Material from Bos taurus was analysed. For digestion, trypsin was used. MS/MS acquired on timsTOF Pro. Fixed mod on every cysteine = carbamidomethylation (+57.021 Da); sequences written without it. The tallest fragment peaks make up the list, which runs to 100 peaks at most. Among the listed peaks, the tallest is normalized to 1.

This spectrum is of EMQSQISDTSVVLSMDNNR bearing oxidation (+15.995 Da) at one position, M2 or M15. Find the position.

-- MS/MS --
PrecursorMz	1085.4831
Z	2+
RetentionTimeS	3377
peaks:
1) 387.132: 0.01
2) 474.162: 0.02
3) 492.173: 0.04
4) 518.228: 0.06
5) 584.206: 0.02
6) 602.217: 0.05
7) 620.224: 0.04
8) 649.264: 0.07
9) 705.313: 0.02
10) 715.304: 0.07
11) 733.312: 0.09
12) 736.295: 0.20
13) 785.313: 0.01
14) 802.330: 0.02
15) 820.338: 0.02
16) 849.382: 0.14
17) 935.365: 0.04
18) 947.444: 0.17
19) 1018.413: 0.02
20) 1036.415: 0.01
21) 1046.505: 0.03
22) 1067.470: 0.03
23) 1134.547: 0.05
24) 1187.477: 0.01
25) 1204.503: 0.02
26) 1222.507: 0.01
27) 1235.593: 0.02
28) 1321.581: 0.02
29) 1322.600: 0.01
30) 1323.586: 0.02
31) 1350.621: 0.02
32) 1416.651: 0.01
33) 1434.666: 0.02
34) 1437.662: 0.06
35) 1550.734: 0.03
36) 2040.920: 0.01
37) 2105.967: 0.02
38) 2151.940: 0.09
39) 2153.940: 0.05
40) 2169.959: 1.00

site: M2 | peptide: EM[Oxidation]QSQISDTSVVLSMDNNR. The ions b6+ at 733.312, y6+ at 736.295 and y7+ at 849.382 fit M2 and not M15.

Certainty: almost certain
Fragment ions: 387.132: b3-H2O+; 474.162: b4-H2O+; 492.173: b4+; 518.228: y4+; 602.217: b5-H2O+; 620.224: b5+; 649.264: y5+; 705.313: a6+; 715.304: b6-H2O+; 733.312: b6+; 736.295: y6+; 802.330: b7-H2O+; 820.338: b7+; 849.382: y7+; 935.365: b8+; 947.444: y17++; 1018.413: b9-H2O+; 1036.415: b9+; 1134.547: y10+; 1204.503: b11-H2O+; 1222.507: b11+; 1235.593: y11+; 1321.581: b12+; 1350.621: y12+; 1416.651: b13-H2O+; 1434.666: b13+; 1437.662: y13+; 1550.734: y14+; 2040.920: y18+; 2169.959: p+